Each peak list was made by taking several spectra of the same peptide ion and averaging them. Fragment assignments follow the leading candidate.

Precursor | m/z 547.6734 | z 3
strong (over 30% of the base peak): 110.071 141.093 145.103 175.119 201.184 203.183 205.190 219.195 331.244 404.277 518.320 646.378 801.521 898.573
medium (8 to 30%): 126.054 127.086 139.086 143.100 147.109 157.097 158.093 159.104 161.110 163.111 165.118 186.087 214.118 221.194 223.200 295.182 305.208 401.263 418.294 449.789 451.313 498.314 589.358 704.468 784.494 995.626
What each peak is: 175.12 is y1 +R, 704.47 is y3 +PK[iTRAQ8plex], 801.52 is y4 +P, 401.26 is y4²⁺, 898.57 is y5 +P, 449.79 is y5²⁺, 995.63 is y6 +P, 498.31 is y6²⁺, 404.28 is b1 +[iTRAQ8plex]-V, 518.32 is b2 +N, 589.36 is b3 +A, 646.38 is b4 +G, 158.09 is y1-NH3, 784.49 is y4-NH3, 305.21 is intact tag
Plausible peptides:
  [iTRAQ8plex]-VNAGPPPPK[iTRAQ8plex]R - 0.99
Mods: an iTRAQ 8-plex tag on the N-terminus and an iTRAQ 8-plex tag on K9
Formula: C60[13C]14H125N21[15N]2O18
Monoisotopic mass: 1639.9983 Da
Bond coverage: 8 of 9

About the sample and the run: In terms of species, the sample is from Arabidopsis thaliana. Fragmentation was carried out by HCD.